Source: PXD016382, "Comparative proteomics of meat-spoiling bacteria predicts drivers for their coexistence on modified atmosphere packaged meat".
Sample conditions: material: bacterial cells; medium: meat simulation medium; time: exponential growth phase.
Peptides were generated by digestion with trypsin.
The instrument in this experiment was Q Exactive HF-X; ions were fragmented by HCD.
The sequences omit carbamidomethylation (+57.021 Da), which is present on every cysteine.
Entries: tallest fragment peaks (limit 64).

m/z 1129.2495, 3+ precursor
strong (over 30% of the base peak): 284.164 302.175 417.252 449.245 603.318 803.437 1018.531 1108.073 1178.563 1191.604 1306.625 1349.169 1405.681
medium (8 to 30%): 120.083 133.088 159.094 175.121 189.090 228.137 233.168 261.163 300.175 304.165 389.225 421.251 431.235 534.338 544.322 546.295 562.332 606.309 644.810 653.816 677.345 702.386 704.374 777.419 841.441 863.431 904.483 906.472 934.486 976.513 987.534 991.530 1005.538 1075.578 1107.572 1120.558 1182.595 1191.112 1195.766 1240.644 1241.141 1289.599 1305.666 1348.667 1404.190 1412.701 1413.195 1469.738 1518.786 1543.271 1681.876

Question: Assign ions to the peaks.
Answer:
175.12 y1 +R
304.17 y2 +E
417.25 y3 +L
546.30 y4 +E
603.32 y5 +G
702.39 y6 +V
803.44 y7 +T
904.48 y8 +T
1018.53 y9 +N
1178.56 y10 +C
1306.63 y11 +Q
653.82 y11++
1405.68 y12 +V
1518.79 y13 +I
1191.11 y21++
1240.64 y22++ +V
1348.67 y24++ +SE
1412.70 y25++ +Q
189.09 b2 +ST
302.18 b3 +I
449.25 b4 +F
562.33 b5 +I
777.42 b7 +QS
906.47 b8 +E
1005.54 b9 +V
1681.88 b16
841.44 b16++
934.49 b17++ +W
1289.60 y11-NH3
644.81 y11-H2O++
1182.60 y21-NH3++
1404.19 y25-NH3++
284.16 b3-H2O
431.24 b4-H2O
544.32 b5-H2O
987.53 b9-H2O
421.25 a4
534.34 a5
228.14 int(VQ)
233.17 int(IF-CO)
261.16 int(IF)
300.18 int(WI)
389.23 int(FIQ)
606.31 int(PAHTQA)
120.08 imm. F
159.09 imm. W
1191.60 y21++ isotope
1241.14 y22++ isotope
1349.17 y24++ isotope
1413.20 y25++ isotope

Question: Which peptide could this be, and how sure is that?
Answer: STIFIQSEVPAHTQAAWIVQCNTTVGELER
Confidence in the match: 99%

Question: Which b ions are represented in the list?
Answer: b2, b3, b4, b5, b7, b8, b9, b16 and b17.